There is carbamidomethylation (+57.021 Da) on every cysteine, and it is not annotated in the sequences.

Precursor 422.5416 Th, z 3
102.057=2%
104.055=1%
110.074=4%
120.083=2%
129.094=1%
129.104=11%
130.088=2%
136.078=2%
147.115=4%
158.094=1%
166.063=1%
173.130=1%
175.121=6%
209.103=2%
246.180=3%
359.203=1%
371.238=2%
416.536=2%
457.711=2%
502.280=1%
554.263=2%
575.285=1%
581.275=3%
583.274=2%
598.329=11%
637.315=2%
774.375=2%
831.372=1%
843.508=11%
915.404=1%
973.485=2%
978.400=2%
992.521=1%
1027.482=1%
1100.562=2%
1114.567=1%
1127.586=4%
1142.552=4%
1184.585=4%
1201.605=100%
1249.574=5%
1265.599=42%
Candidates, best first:
1. RREEEMM[+15.9949]IR (65%)
2. RREEEM[+15.9949]MIR (25%)
The site of the modification is ambiguous.
Protein: Splicing factor, proline- and glutamine-rich (SFPQ, P23246); Protein positions: 573-581; Protein's organism: Homo sapiens; Precursor neutral mass: 1264.603 Da
Fragment assignments (best match):
- immonium M, 104.06
- y(1)-NH3, 158.09
- y(1), 175.12
- y(3)-CH4SO, 371.24
- prec-H2O^3, 416.54
- y(4)-CH4SO, 502.28
- b(4)-NH3, 554.26
- b(6), 831.37
- b(7), 978.40

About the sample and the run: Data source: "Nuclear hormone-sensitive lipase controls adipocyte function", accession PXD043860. Taxon: Homo sapiens. The protein sample was treated with trypsin for digestion. The peptides were measured on Q Exactive. Multiply charged fragments may be listed at their singly charged m/z, since the data were charge-deconvoluted.